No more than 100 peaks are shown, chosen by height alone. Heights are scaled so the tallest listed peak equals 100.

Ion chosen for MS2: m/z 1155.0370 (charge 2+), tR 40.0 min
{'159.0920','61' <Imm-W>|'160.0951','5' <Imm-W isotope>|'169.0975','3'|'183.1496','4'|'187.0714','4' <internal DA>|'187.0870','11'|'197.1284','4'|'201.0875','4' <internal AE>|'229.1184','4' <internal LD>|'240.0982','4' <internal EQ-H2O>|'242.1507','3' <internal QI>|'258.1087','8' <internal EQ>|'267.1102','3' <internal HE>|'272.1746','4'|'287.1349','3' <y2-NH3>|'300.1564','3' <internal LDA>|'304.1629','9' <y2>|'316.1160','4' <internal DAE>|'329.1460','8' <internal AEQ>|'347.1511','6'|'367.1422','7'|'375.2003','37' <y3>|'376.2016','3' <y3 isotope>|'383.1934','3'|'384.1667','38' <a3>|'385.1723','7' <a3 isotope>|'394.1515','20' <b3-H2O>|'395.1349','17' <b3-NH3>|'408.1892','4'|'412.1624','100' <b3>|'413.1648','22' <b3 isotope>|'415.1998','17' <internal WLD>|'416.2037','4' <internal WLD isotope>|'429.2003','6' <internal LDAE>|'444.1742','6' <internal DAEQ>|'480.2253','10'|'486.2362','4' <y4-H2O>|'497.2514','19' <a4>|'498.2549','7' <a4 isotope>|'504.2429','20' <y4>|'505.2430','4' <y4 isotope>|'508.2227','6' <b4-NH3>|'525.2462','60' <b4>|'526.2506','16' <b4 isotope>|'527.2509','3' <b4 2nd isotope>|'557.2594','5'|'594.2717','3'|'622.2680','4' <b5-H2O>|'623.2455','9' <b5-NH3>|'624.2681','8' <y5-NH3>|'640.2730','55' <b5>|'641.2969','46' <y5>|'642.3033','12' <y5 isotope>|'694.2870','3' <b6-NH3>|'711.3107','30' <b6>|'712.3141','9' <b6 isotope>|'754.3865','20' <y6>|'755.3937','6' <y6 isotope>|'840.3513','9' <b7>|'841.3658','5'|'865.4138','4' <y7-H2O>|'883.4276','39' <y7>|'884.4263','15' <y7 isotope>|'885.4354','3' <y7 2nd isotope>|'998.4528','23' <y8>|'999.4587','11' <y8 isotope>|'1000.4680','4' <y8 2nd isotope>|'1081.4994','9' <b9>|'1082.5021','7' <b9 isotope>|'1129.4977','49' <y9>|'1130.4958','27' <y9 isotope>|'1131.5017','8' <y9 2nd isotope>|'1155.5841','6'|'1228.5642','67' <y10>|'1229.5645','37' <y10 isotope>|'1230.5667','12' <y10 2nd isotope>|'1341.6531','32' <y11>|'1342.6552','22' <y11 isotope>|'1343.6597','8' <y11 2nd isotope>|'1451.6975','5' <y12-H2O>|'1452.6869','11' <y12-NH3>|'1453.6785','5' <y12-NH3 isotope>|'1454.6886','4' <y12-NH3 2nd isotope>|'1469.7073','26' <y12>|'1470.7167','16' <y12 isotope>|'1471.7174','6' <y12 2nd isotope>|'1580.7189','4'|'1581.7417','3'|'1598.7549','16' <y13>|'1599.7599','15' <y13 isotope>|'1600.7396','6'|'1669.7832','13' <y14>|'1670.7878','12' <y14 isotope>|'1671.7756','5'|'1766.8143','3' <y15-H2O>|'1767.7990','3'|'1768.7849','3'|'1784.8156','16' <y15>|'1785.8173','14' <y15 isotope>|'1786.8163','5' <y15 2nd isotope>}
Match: (-17.03)-QNWLDAEQIVMDEIHEARE (near certain)
Mods: cyclisation to pyroglutamate on the N-terminus | Formula: C99H149N27O35S | Error: +7.1 ppm | Share of listed intensity explained: 93% | Bond coverage: 15 of 18 | Source protein: DUF2934 domain-containing protein (NITMOv2_3827, A0A0K2GGZ9) | Location: 52-70 | Organism: Nitrospira moscoviensis | Measured neutral mass: 2308.059 Da | Order taken from the database: Q1-W3, R18-E19

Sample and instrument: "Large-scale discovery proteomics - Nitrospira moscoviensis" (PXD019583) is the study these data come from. Derived from Nitrospira moscoviensis. The protease used was chymotrypsin. Instrument used: Q Exactive.